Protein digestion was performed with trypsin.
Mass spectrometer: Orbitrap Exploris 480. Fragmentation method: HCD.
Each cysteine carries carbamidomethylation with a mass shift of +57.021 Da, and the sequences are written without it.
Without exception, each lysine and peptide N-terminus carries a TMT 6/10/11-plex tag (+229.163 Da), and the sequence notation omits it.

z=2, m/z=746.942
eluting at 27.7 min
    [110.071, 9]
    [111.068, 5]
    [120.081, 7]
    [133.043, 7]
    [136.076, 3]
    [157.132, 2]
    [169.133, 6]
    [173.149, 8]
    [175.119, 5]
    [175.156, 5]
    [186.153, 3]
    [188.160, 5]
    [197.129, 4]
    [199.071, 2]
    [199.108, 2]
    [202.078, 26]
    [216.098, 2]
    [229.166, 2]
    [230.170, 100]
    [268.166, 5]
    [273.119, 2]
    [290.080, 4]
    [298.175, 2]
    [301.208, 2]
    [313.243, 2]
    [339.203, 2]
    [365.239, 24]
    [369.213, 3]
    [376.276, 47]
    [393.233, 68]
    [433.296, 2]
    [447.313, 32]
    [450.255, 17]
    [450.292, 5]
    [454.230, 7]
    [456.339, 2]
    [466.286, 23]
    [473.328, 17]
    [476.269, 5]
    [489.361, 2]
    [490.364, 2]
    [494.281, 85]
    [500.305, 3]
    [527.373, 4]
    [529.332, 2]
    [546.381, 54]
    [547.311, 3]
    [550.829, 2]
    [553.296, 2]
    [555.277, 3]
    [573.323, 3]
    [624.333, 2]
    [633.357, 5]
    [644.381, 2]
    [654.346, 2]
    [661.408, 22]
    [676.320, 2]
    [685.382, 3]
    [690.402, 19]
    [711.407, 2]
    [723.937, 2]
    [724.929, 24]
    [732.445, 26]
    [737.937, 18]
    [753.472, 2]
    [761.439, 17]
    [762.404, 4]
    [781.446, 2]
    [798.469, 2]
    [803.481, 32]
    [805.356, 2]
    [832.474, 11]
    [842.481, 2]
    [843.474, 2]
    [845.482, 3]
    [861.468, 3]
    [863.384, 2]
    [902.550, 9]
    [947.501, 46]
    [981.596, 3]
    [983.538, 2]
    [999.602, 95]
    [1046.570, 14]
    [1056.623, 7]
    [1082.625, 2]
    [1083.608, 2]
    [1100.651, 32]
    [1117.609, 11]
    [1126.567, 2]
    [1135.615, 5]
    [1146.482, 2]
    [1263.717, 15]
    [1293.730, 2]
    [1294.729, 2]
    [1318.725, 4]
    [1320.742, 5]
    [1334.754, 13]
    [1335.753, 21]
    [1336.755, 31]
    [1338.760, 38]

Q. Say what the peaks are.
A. 136.08 = imm Y; 169.13 = internal PV-CO; 197.13 = internal PV; 199.11 = internal TP; 230.17 = cleaved tag; 268.17 = internal PVA; 298.18 = internal TPV; 339.20 = internal PVAA; 365.24 = a1; 369.21 = internal TPVA; 376.28 = y1; 393.23 = b1; 447.31 = y2; 454.23 = internal PVAAD; 466.29 = a2; 476.27 = b2-H2O; 494.28 = b2; 500.31 = y8++; 546.38 = y3; 550.83 = y9++; 553.30 = internal PVAADV; 573.32 = b3-H2O; 644.38 = y4-NH3; 661.41 = y4; 690.40 = b4; 732.45 = y5; 737.94 = parent-H2O++; 761.44 = b5; 803.48 = y6; 832.47 = b6; 902.55 = y7; 947.50 = b7; 981.60 = y8-H2O; 999.60 = y8; 1046.57 = b8; 1100.65 = y9; 1117.61 = b9

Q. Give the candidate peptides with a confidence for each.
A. YTPVAADVAK (prob. 0.99)